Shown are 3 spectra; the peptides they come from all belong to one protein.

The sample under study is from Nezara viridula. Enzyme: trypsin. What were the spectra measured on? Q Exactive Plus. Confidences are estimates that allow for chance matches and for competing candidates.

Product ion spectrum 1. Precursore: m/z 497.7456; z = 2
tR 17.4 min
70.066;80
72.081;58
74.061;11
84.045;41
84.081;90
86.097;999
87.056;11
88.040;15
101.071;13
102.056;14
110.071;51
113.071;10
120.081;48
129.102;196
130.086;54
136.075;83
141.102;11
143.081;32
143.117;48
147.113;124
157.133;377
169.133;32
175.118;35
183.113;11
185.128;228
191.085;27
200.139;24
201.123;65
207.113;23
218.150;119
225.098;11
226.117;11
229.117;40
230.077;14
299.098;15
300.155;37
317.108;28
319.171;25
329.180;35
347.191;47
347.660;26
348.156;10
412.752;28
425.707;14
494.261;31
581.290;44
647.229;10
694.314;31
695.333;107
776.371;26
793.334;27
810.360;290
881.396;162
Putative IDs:
  LADNSFEAK (confidence 99%)
Ion assignments: 84.045 E-H2O immonium, 84.081 K-NH3 immonium, 86.097 L/I immonium, 87.056 N immonium, 88.040 D immonium, 102.056 E immonium, 120.081 F immonium, 129.102 y1-H2O, 130.086 y1-NH3, 147.113 y1, 157.133 a2, 185.128 b2, 200.139 y2-H2O, 201.123 y2-NH3, 218.150 y2, 230.077 internal DN, 299.098 internal DNS-H2O, 300.155 b3, 317.108 internal DNS, 329.180 y3-H2O, 347.191 y3, 348.156 internal FEA, 494.261 y4, 581.290 y5, 695.333 y6, 793.334 y7-NH3, 810.360 y7, 881.396 y8

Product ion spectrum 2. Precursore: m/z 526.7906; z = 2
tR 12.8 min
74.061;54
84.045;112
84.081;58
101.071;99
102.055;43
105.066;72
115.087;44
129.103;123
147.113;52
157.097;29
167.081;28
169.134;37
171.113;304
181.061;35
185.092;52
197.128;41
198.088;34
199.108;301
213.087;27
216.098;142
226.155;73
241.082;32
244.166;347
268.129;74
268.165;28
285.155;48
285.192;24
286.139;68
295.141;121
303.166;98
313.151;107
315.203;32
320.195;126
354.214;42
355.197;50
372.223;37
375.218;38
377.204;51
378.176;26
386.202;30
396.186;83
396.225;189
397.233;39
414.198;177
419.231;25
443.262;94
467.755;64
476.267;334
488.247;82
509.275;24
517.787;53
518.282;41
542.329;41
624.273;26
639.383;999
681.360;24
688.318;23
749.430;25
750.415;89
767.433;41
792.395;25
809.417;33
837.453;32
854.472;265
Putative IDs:
  TPSQPVAQPK (confidence 99%)
Ion assignments: 74.061 a1, 84.045 Q-NH3 immonium, 84.081 K-NH3 immonium, 101.071 Q immonium, 129.103 y1-H2O, 147.113 y1, 157.097 internal PS-CO, 167.081 internal PS-H2O, 169.134 internal PV-CO, 171.113 a2, 185.092 internal PS, 197.128 internal PV, 198.088 internal SQ-H2O, 199.108 b2, 216.098 internal SQ, 226.155 y2-H2O, 244.166 y2, 268.129 b3-H2O, 268.165 internal PVA, 286.139 b3, 295.141 internal PSQ-H2O, 313.151 internal PSQ, 320.195 y6(2+), 354.214 y3-H2O, 355.197 y3-NH3, 372.223 y3, 386.202 a4, 396.186 b4-H2O, 396.225 internal QPVA, 414.198 b4, 419.231 y8-NH3(2+), 443.262 y4, 467.755 y9-NH3(2+), 476.267 y9(2+), 509.275 internal PSQPV, 517.787 precursor-H2O(2+), 518.282 precursor-NH3(2+), 542.329 y5, 639.383 y6, 681.360 b7, 750.415 y7-NH3, 792.395 b8-NH3, 809.417 b8, 837.453 y8-NH3, 854.472 y8

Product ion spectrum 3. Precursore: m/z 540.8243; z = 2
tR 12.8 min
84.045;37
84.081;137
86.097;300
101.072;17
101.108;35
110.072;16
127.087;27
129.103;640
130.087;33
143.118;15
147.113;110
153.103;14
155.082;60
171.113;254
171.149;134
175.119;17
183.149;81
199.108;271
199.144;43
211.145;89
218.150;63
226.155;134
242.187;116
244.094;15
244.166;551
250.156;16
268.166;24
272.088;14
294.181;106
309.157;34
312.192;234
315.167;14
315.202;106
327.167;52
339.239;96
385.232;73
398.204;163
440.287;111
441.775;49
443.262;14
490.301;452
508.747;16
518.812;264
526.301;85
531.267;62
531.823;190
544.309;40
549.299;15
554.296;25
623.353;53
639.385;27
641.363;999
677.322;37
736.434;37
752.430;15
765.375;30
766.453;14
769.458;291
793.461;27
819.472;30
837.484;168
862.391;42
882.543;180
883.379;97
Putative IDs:
  TPLKPTQAPK (confidence 99%)
Ion assignments: 84.045 Q-NH3 immonium, 84.081 K-NH3 immonium, 86.097 L/I immonium, 101.072 Q immonium, 101.108 K immonium, 129.103 y1-H2O, 130.087 y1-NH3, 147.113 y1, 171.113 a2, 183.149 internal PL-CO, 199.108 b2, 211.145 internal PL, 226.155 y2-H2O, 242.187 internal LK, 244.166 y2, 294.181 b3-H2O, 309.157 internal PTQ-H2O, 312.192 b3, 315.202 y3, 327.167 internal PTQ, 339.239 internal PLK, 385.232 y7(2+), 398.204 internal PTQA, 440.287 b4, 441.775 y8(2+), 443.262 y4, 490.301 y9(2+), 526.301 y5-H2O, 531.823 precursor-H2O(2+), 544.309 y5, 623.353 y6-H2O, 641.363 y6, 752.430 y7-NH3, 766.453 b7, 769.458 y7, 819.472 b8-H2O, 837.484 b8, 882.543 y8

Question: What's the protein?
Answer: Uncharacterized protein (NEZAVI_LOCUS11107, A0A9P0HGU5).

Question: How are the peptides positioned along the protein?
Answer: TPSQPVAQPK (126-135), TPLKPTQAPK (175-184), LADNSFEAK (645-653).

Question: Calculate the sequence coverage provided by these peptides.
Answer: 29 of 802 residues covered (4%).